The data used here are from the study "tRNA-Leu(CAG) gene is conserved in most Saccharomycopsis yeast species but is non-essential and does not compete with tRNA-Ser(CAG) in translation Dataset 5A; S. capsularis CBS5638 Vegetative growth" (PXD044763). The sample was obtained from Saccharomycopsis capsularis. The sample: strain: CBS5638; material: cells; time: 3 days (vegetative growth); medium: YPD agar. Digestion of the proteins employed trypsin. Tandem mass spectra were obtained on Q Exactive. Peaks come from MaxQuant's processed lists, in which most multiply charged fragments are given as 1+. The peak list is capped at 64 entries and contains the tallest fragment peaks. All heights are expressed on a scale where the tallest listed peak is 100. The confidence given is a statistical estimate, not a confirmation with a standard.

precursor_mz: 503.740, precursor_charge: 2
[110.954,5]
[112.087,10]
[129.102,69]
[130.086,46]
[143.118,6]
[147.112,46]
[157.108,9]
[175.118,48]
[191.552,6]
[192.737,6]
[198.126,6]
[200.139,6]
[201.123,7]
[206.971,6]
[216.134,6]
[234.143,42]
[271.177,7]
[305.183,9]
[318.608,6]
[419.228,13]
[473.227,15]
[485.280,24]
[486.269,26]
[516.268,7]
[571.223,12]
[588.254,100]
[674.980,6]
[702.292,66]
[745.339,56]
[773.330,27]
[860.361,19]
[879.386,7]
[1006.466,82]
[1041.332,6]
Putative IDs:
1) RNAMDNASK - 99%
Modified residues: none
Calculated monoisotopic mass: 1005.4662 Da
Share of listed intensity explained: 76%
Cleavages seen: 5 of 8
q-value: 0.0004
Protein: ATP synthase subunit gamma (DASC09_009520, A0AAV5QFV2)
Location: 250-258
Neutral mass: 1005.465 Da
Marked peaks: 112.087 R-NH3 immonium; 129.102 y1-H2O; 130.086 y1-NH3; 147.112 y1; 216.134 y2-H2O; 234.143 y2; 305.183 y3; 419.228 y4; 473.227 b4; 571.223 b5-NH3; 588.254 b5; 702.292 b6; 745.339 a7; 773.330 b7; 860.361 b8; 1006.466 precursor